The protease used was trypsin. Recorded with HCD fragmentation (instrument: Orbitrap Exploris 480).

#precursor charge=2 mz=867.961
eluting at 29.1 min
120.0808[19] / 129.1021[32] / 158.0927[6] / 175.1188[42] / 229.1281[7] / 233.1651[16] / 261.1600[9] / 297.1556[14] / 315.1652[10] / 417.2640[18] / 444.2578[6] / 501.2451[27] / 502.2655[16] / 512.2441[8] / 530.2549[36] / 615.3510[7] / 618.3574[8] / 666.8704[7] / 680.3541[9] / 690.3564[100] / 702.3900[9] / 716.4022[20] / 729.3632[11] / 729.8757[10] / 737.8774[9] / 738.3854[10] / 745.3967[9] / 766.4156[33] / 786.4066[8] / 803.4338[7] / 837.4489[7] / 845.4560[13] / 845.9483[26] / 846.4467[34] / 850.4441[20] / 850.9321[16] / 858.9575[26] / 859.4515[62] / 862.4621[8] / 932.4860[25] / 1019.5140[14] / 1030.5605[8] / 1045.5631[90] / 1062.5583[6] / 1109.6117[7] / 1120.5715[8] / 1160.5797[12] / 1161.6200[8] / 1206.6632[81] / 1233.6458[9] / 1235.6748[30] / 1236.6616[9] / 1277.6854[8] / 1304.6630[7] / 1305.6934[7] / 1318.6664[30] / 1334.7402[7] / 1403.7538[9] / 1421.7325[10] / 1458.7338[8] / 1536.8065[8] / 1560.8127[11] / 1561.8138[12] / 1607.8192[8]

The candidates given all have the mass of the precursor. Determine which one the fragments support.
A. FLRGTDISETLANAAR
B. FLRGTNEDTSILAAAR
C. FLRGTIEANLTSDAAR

Candidate A. The b and y ions that match come to 20 for A, 8 for B and 8 for C.

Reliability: firm, 99%
Marked peaks: 690.36 -> b6+, 1045.56 -> y10+, 859.45 -> precursor-NH3++, 175.12 -> y1+, 1318.67 -> y13+, 858.96 -> precursor-H2O++, 932.49 -> y9+, 716.40 -> y7+, 120.08 -> imm. F, 417.26 -> b3+, 233.17 -> a2+, 502.27 -> y5+, 1019.51 -> b9+, 845.46 -> y8+, 1561.81 -> b15+ M+1, 1160.58 -> y11+, 729.36 -> y14-NH3++, 1560.81 -> b15+, 738.39 -> y14++ M+1, 745.40 -> b14++, 1233.65 -> b11+, 261.16 -> b2+, 737.88 -> y14++, 786.41 -> b7-NH3+, 1120.57 -> b10+, 615.35 -> y6+, 1304.66 -> b12+, 803.43 -> b7+, 229.13 -> y2-NH3+, 158.09 -> y1-NH3+